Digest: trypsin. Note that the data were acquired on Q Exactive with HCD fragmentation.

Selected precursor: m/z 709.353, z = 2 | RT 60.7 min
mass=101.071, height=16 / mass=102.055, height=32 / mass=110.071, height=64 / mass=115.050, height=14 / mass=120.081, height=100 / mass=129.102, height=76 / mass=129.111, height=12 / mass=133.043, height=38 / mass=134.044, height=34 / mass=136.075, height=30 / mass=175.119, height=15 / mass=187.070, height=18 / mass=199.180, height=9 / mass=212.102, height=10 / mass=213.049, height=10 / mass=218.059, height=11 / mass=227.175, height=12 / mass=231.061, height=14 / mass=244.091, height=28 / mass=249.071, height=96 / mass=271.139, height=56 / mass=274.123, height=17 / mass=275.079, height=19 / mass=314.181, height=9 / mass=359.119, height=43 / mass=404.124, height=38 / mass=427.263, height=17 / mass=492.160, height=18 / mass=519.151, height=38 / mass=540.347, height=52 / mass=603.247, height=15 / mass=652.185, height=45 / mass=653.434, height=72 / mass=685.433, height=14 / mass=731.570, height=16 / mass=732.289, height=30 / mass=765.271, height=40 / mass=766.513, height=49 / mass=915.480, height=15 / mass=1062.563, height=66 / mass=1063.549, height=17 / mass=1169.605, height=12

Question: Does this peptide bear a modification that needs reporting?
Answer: Yes, record a diglycine remnant of ubiquitin on K1 and carbamidomethylation on C7.

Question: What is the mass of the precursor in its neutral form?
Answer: The calculation (m/z − 1.00728) × 2 returns 1416.691 Da.

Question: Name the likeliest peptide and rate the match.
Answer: K(+114.04)ALLLLC(+57.02)GGEDD, probability 0.99

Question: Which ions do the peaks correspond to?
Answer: y1 134.04, y2 249.07, y5 492.16, y6 652.19, y7 765.27, b2 314.18, b3 427.26, b4 540.35, b5 653.43, b6 766.51, y2-H2O 231.06, int. GGE 244.09, int. C(+57.02)GG 275.08, int. GGED 359.12, int. C(+57.02)GGE 404.12, immonium E 102.06, immonium C(cam) 133.04

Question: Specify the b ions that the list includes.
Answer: b2, b3, b4, b5 and b6.

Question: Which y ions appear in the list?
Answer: y1, y2, y5, y6 and y7.